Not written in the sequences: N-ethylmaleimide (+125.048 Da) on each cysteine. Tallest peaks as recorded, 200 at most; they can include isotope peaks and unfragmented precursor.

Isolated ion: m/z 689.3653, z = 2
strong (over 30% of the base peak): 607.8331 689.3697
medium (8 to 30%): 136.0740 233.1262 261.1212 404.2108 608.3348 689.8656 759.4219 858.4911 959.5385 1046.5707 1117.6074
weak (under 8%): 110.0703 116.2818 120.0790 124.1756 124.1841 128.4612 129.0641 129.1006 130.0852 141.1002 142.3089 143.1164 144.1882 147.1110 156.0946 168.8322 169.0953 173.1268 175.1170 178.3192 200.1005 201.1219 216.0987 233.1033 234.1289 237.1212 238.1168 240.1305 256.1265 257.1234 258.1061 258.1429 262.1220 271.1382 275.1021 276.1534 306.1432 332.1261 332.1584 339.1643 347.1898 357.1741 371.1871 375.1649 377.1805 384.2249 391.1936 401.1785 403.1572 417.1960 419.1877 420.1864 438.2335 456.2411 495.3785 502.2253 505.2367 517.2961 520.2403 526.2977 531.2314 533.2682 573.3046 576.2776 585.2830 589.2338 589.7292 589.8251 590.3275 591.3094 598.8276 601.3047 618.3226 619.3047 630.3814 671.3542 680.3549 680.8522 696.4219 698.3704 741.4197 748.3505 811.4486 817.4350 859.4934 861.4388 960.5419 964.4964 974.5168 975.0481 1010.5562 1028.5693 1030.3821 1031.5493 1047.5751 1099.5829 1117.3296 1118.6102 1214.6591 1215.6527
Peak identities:
mz,ion
129.0641,internal-GA
129.1006,y1-H2O
130.0852,y1-NH3
136.0740,imm. Y
141.1002,internal-PA-CO
147.1110,y1
169.0953,internal-PA
173.1268,internal-TV-CO
201.1219,internal-TV
233.1262,a2
234.1289,a2 M+1
238.1168,internal-PAS-H2O
256.1265,internal-PAS
258.1061,internal-GAE
258.1429,y2-H2O
261.1212,b2
262.1220,b2 M+1
276.1534,y2
332.1584,b3
347.1898,y3
357.1741,internal-PAST
391.1936,a4
401.1785,b4-H2O
404.2108,y4
417.1960,internal-STVQ[Deamidated]
419.1877,b4
456.2411,internal-PASTV
502.2253,b5-H2O
517.2961,y5
520.2403,b5
585.2830,internal-PASTVQ[Deamidated]
591.3094,a6
598.8276,y12-H2O 2+
601.3047,b6-H2O
607.8331,y12 2+
608.3348,y12 2+ M+1
619.3047,b6
630.3814,y6
680.3549,precursor-H2O 2+
680.8522,precursor-H2O 2+ M+1
741.4197,y7-H2O
748.3505,b7
759.4219,y7
858.4911,y8
859.4934,y8 M+1
861.4388,b8
959.5385,y9
960.5419,y9 M+1
974.5168,b9
1028.5693,y10-H2O
1031.5493,b10
1046.5707,y10
1047.5751,y10 M+1
1099.5829,y11-H2O
1117.6074,y11
1118.6102,y11 M+1
1214.6591,y12
1215.6527,y12 M+1
Hits:
1. YPASTVQ[Deamidated]ILGAEK (confidence 99%)
Molecular formula: C62H100N14O21
Error: -2.0 ppm
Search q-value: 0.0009
Measured neutral mass: 1376.716 Da

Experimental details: The study's record names Yarrowia lipolytica and Rhodotorula toruloides. The sample: strain: IFO0880; material: cells; method: label-free data-dependent acquisition, Orbitrap Fusion Lumos. Enzymatic digestion was performed using trypsin. Fragmentation | HCD.